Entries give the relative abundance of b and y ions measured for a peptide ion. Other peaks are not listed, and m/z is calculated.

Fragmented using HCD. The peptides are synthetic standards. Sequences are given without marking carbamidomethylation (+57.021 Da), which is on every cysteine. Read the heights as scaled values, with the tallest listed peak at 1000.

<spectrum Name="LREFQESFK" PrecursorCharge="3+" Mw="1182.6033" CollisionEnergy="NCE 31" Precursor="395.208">
<msms>
<peak mz="135.600" intensity="6" annotation="b2^2"/>
<peak mz="147.113" intensity="1000" annotation="y1"/>
<peak mz="200.121" intensity="14" annotation="b3^2"/>
<peak mz="255.632" intensity="33" annotation="y4^2"/>
<peak mz="270.192" intensity="315" annotation="b2"/>
<peak mz="273.655" intensity="46" annotation="b4^2"/>
<peak mz="294.181" intensity="372" annotation="y2"/>
<peak mz="319.661" intensity="4" annotation="y5^2"/>
<peak mz="337.685" intensity="59" annotation="b5^2"/>
<peak mz="381.213" intensity="770" annotation="y3"/>
<peak mz="393.195" intensity="9" annotation="y6^2"/>
<peak mz="399.235" intensity="719" annotation="b3"/>
<peak mz="402.206" intensity="34" annotation="b6^2"/>
<peak mz="510.256" intensity="875" annotation="y4"/>
<peak mz="519.256" intensity="27" annotation="b8^2"/>
<peak mz="535.767" intensity="86" annotation="y8^2"/>
<peak mz="546.303" intensity="648" annotation="b4"/>
<peak mz="638.314" intensity="44" annotation="y5"/>
<peak mz="674.362" intensity="191" annotation="b5"/>
<peak mz="803.405" intensity="18" annotation="b6"/>
<peak mz="890.437" intensity="9" annotation="b7"/>
</msms>
</spectrum>

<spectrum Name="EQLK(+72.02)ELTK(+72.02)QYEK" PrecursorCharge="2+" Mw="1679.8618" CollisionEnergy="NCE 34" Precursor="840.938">
<msms>
<peak mz="147.113" intensity="426" annotation="y1"/>
<peak mz="258.108" intensity="922" annotation="b2"/>
<peak mz="276.155" intensity="129" annotation="y2"/>
<peak mz="371.193" intensity="244" annotation="b3"/>
<peak mz="439.219" intensity="407" annotation="y3"/>
<peak mz="567.277" intensity="392" annotation="y4"/>
<peak mz="767.393" intensity="475" annotation="y5"/>
<peak mz="868.441" intensity="725" annotation="y6"/>
<peak mz="981.525" intensity="704" annotation="y7"/>
<peak mz="1110.568" intensity="1000" annotation="y8"/>
<peak mz="1310.684" intensity="476" annotation="y9"/>
<peak mz="1423.768" intensity="321" annotation="y10"/>
</msms>
</spectrum>

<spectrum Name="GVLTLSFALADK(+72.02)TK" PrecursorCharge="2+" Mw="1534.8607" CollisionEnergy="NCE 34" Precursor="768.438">
<msms>
<peak mz="147.113" intensity="184" annotation="y1"/>
<peak mz="157.097" intensity="289" annotation="b2"/>
<peak mz="248.160" intensity="140" annotation="y2"/>
<peak mz="270.181" intensity="269" annotation="b3"/>
<peak mz="371.229" intensity="240" annotation="b4"/>
<peak mz="448.277" intensity="376" annotation="y3"/>
<peak mz="484.313" intensity="37" annotation="b5"/>
<peak mz="563.304" intensity="374" annotation="y4"/>
<peak mz="634.341" intensity="431" annotation="y5"/>
<peak mz="747.425" intensity="454" annotation="y6"/>
<peak mz="818.462" intensity="460" annotation="y7"/>
<peak mz="965.530" intensity="417" annotation="y8"/>
<peak mz="1052.562" intensity="1000" annotation="y9"/>
<peak mz="1165.646" intensity="330" annotation="y10"/>
<peak mz="1266.694" intensity="334" annotation="y11"/>
<peak mz="1379.778" intensity="60" annotation="y12"/>
</msms>
</spectrum>

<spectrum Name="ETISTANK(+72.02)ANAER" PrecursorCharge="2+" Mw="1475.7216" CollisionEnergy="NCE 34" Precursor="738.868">
<msms>
<peak mz="175.119" intensity="634" annotation="y1"/>
<peak mz="231.098" intensity="298" annotation="b2"/>
<peak mz="304.162" intensity="78" annotation="y2"/>
<peak mz="344.182" intensity="40" annotation="b3"/>
<peak mz="375.199" intensity="109" annotation="y3"/>
<peak mz="489.242" intensity="266" annotation="y4"/>
<peak mz="560.279" intensity="373" annotation="y5"/>
<peak mz="760.395" intensity="217" annotation="y6"/>
<peak mz="874.438" intensity="542" annotation="y7"/>
<peak mz="945.475" intensity="652" annotation="y8"/>
<peak mz="1046.522" intensity="561" annotation="y9"/>
<peak mz="1133.555" intensity="1000" annotation="y10"/>
<peak mz="1246.639" intensity="140" annotation="y11"/>
</msms>
</spectrum>

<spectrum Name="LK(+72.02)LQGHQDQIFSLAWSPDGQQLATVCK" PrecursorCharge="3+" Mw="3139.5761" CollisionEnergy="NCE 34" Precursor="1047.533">
<msms>
<peak mz="147.113" intensity="335" annotation="y1"/>
<peak mz="314.207" intensity="487" annotation="b2"/>
<peak mz="427.292" intensity="122" annotation="b3"/>
<peak mz="560.791" intensity="1000" annotation="b9^2"/>
<peak mz="617.333" intensity="312" annotation="b10^2"/>
<peak mz="690.867" intensity="192" annotation="b11^2"/>
<peak mz="734.383" intensity="139" annotation="b12^2"/>
<peak mz="877.489" intensity="122" annotation="b7"/>
<peak mz="954.470" intensity="110" annotation="y17^2"/>
<peak mz="992.516" intensity="189" annotation="b8"/>
<peak mz="1120.575" intensity="614" annotation="b9"/>
<peak mz="1233.659" intensity="480" annotation="b10"/>
<peak mz="1380.727" intensity="189" annotation="b11"/>
<peak mz="1651.880" intensity="195" annotation="b14"/>
</msms>
</spectrum>

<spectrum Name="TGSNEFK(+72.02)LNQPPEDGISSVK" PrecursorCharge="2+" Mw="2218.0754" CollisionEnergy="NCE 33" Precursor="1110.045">
<msms>
<peak mz="147.113" intensity="75" annotation="y1"/>
<peak mz="420.245" intensity="195" annotation="y4"/>
<peak mz="489.194" intensity="106" annotation="b5"/>
<peak mz="590.351" intensity="276" annotation="y6"/>
<peak mz="705.378" intensity="116" annotation="y7"/>
<peak mz="836.378" intensity="137" annotation="b7"/>
<peak mz="931.473" intensity="190" annotation="y9"/>
<peak mz="1028.526" intensity="1000" annotation="y10"/>
<peak mz="1270.627" intensity="113" annotation="y12"/>
</msms>
</spectrum>

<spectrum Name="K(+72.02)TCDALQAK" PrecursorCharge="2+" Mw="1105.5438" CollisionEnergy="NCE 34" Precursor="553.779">
<msms>
<peak mz="147.113" intensity="874" annotation="y1"/>
<peak mz="218.150" intensity="754" annotation="y2"/>
<peak mz="230.150" intensity="113" annotation="y4^2"/>
<peak mz="302.171" intensity="794" annotation="b2"/>
<peak mz="346.208" intensity="731" annotation="y3"/>
<peak mz="459.293" intensity="498" annotation="y4"/>
<peak mz="480.726" intensity="92" annotation="b8^2"/>
<peak mz="530.330" intensity="793" annotation="y5"/>
<peak mz="645.357" intensity="1000" annotation="y6"/>
<peak mz="805.387" intensity="260" annotation="y7"/>
<peak mz="960.445" intensity="64" annotation="b8"/>
</msms>
</spectrum>

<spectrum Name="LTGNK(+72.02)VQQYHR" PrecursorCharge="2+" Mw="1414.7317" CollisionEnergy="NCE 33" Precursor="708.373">
<msms>
<peak mz="175.119" intensity="459" annotation="y1"/>
<peak mz="215.139" intensity="280" annotation="b2"/>
<peak mz="312.178" intensity="393" annotation="y2"/>
<peak mz="386.203" intensity="107" annotation="b4"/>
<peak mz="475.241" intensity="377" annotation="y3"/>
<peak mz="572.797" intensity="46" annotation="y8^2"/>
<peak mz="586.320" intensity="96" annotation="b5"/>
<peak mz="601.307" intensity="251" annotation="y9^2"/>
<peak mz="603.300" intensity="327" annotation="y4"/>
<peak mz="651.831" intensity="322" annotation="y10^2"/>
<peak mz="685.388" intensity="62" annotation="b6"/>
<peak mz="731.358" intensity="1000" annotation="y5"/>
<peak mz="830.427" intensity="928" annotation="y6"/>
<peak mz="1030.543" intensity="299" annotation="y7"/>
<peak mz="1144.586" intensity="108" annotation="y8"/>
<peak mz="1201.607" intensity="641" annotation="y9"/>
<peak mz="1302.655" intensity="125" annotation="y10"/>
</msms>
</spectrum>

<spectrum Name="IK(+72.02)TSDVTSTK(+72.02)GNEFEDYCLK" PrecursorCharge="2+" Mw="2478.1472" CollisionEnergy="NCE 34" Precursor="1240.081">
<msms>
<peak mz="147.113" intensity="89" annotation="y1"/>
<peak mz="260.197" intensity="168" annotation="y2"/>
<peak mz="314.207" intensity="1000" annotation="b2"/>
<peak mz="415.255" intensity="483" annotation="b3"/>
<peak mz="617.314" intensity="217" annotation="b5"/>
<peak mz="716.383" intensity="115" annotation="b6"/>
<peak mz="1274.536" intensity="202" annotation="y10"/>
</msms>
</spectrum>

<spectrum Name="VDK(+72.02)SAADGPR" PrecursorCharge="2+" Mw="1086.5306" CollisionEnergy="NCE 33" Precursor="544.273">
<msms>
<peak mz="175.119" intensity="253" annotation="y1"/>
<peak mz="215.103" intensity="82" annotation="b2"/>
<peak mz="272.172" intensity="165" annotation="y2"/>
<peak mz="329.193" intensity="592" annotation="y3"/>
<peak mz="415.219" intensity="150" annotation="b3"/>
<peak mz="437.225" intensity="97" annotation="y8^2"/>
<peak mz="444.220" intensity="118" annotation="y4"/>
<peak mz="494.738" intensity="43" annotation="y9^2"/>
<peak mz="515.257" intensity="228" annotation="y5"/>
<peak mz="586.294" intensity="450" annotation="y6"/>
<peak mz="673.326" intensity="1000" annotation="y7"/>
<peak mz="873.442" intensity="289" annotation="y8"/>
<peak mz="988.469" intensity="271" annotation="y9"/>
</msms>
</spectrum>

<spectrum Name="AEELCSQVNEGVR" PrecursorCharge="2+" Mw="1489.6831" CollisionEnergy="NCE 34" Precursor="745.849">
<msms>
<peak mz="175.119" intensity="493" annotation="y1"/>
<peak mz="201.087" intensity="667" annotation="b2"/>
<peak mz="274.187" intensity="22" annotation="y2"/>
<peak mz="330.130" intensity="487" annotation="b3"/>
<peak mz="331.209" intensity="179" annotation="y3"/>
<peak mz="443.214" intensity="83" annotation="b4"/>
<peak mz="460.251" intensity="57" annotation="y4"/>
<peak mz="524.746" intensity="21" annotation="y9^2"/>
<peak mz="574.294" intensity="298" annotation="y5"/>
<peak mz="673.363" intensity="259" annotation="y6"/>
<peak mz="801.421" intensity="207" annotation="y7"/>
<peak mz="888.453" intensity="704" annotation="y8"/>
<peak mz="1031.446" intensity="89" annotation="b9"/>
<peak mz="1048.484" intensity="1000" annotation="y9"/>
<peak mz="1161.568" intensity="325" annotation="y10"/>
<peak mz="1290.611" intensity="166" annotation="y11"/>
</msms>
</spectrum>

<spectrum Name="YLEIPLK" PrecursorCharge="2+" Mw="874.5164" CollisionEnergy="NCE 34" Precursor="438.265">
<msms>
<peak mz="147.113" intensity="471" annotation="y1"/>
<peak mz="260.197" intensity="130" annotation="y2"/>
<peak mz="277.155" intensity="74" annotation="b2"/>
<peak mz="357.250" intensity="1000" annotation="y3"/>
<peak mz="470.334" intensity="137" annotation="y4"/>
<peak mz="599.376" intensity="115" annotation="y5"/>
<peak mz="712.460" intensity="96" annotation="y6"/>
</msms>
</spectrum>

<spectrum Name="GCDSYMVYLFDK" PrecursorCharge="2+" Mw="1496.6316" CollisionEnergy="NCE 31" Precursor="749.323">
<msms>
<peak mz="147.113" intensity="471" annotation="y1"/>
<peak mz="218.059" intensity="903" annotation="b2"/>
<peak mz="262.140" intensity="707" annotation="y2"/>
<peak mz="333.086" intensity="192" annotation="b3"/>
<peak mz="409.208" intensity="938" annotation="y3"/>
<peak mz="420.118" intensity="113" annotation="b4"/>
<peak mz="522.292" intensity="492" annotation="y4"/>
<peak mz="583.182" intensity="35" annotation="b5"/>
<peak mz="685.356" intensity="1000" annotation="y5"/>
<peak mz="714.222" intensity="19" annotation="b6"/>
<peak mz="784.424" intensity="480" annotation="y6"/>
<peak mz="813.291" intensity="21" annotation="b7"/>
<peak mz="915.464" intensity="515" annotation="y7"/>
<peak mz="1078.528" intensity="304" annotation="y8"/>
<peak mz="1165.560" intensity="130" annotation="y9"/>
<peak mz="1236.506" intensity="30" annotation="b10"/>
<peak mz="1280.587" intensity="427" annotation="y10"/>
</msms>
</spectrum>

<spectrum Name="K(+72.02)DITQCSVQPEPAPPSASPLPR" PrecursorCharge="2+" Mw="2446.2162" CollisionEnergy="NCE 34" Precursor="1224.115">
<msms>
<peak mz="316.150" intensity="229" annotation="b2"/>
<peak mz="429.234" intensity="222" annotation="b3"/>
<peak mz="921.515" intensity="594" annotation="y9"/>
<peak mz="1089.605" intensity="445" annotation="y11"/>
<peak mz="1315.700" intensity="1000" annotation="y13"/>
</msms>
</spectrum>